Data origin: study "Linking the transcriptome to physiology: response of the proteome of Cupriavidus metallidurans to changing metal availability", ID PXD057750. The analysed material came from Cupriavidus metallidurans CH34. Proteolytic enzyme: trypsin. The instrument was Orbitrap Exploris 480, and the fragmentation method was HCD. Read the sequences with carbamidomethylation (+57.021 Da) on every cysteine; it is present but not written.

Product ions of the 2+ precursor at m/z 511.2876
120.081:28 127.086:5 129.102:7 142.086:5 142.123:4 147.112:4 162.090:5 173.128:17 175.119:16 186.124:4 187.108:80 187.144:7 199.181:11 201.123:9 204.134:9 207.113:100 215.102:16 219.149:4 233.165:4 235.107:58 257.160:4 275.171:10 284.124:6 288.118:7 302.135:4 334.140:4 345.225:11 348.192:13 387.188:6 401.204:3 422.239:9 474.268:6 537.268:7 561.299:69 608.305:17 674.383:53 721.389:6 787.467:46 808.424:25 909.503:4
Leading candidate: SFLISEAVR
Est. probability: 0.99
Modified residues: none
Chemical formula: C46H76N12O14
Mass error: +0.2 ppm
Matched intensity: 63%
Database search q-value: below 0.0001
Precursor neutral mass: 1020.561 Da
Residues whose order the peaks leave open: S1-F2, A7-V8
Peak labels: a2 (207.113), y5 (561.299), b2 (235.107), y6 (674.383), y7 (787.467), imm(F) (120.081), internal-IS-CO (173.128), y1 (175.119), b3 (348.192), y3 (345.225), internal-IS (201.123), internal-SEA (288.118), y4 (474.268), internal-SEAV (387.188), y2-NH3 (257.160), internal-ISEA (401.204)
Another precursor seems to contribute: DVSLADFAGK, 2+, precursor 511.76. Ions: y1 (147.112), y2 (204.134), b2 (215.102), y3 (275.171), b3 (302.135), y4 (422.239), y5 (537.268), y6 (608.305), y7 (721.389), y8 (808.424)